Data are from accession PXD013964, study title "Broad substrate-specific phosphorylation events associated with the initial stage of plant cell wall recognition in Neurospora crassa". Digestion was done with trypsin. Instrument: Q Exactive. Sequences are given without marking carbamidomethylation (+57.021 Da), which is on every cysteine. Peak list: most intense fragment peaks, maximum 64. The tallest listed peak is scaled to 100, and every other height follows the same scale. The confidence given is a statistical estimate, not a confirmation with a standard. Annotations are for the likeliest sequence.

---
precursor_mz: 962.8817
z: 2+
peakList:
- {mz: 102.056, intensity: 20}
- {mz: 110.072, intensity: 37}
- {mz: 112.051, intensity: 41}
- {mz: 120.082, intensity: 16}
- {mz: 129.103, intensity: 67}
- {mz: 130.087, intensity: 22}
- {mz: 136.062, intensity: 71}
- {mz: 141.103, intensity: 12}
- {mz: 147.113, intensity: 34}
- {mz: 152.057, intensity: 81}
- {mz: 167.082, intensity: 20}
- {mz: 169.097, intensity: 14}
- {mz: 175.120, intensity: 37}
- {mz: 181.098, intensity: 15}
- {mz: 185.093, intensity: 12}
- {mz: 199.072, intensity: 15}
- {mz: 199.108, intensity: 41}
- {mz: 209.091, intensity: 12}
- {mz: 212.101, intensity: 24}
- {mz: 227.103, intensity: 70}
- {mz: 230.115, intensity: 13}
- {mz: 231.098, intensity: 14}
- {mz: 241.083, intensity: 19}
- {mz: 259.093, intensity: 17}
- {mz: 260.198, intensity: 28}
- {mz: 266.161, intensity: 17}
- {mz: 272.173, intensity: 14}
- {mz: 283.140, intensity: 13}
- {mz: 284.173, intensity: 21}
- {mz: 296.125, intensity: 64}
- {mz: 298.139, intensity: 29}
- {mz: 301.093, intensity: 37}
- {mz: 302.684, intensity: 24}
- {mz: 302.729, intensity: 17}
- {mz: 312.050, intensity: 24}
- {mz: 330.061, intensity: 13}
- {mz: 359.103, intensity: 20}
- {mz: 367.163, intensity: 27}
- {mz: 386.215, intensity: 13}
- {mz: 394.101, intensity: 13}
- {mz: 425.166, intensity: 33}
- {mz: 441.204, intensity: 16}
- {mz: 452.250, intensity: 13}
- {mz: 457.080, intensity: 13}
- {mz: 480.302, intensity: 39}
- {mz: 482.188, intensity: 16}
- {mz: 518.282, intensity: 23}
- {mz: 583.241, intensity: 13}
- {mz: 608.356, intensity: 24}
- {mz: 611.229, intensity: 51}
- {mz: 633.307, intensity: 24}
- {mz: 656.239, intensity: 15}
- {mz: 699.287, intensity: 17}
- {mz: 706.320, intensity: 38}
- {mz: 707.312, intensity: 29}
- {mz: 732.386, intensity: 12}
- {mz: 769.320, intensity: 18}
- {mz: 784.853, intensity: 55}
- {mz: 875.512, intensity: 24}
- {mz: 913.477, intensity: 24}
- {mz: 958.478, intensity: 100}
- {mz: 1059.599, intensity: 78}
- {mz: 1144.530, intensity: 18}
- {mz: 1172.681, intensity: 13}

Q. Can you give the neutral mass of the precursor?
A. 1923.749 Da, found by subtracting 1.00728 from the m/z and multiplying the difference by 2.

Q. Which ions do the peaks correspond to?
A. a1 at 102.056, y1-H2O at 129.103, y1-NH3 at 130.087, y1 at 147.113, a2 at 231.098, b2-H2O at 241.083, b2 at 259.093, y2 at 260.198, int. PES(+79.97) at 394.101, y4 at 518.282, y5 at 633.307, int. PEVDEE at 699.287, y6 at 732.386, y14-H3PO4^2+ at 784.853, y8 at 958.478, y10 at 1144.530

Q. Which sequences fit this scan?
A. EEPES(+79.97)EGEPEVDEELK (99%)

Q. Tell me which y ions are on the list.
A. y1, y2, y4, y5, y6, y8 and y10.

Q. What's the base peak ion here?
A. Peak at m/z 958.478, assigned y8: the last 8 residues (PEVDEELK), charge 1+.

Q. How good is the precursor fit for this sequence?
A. Computed m/z 962.8828, giving -1.1 ppm error.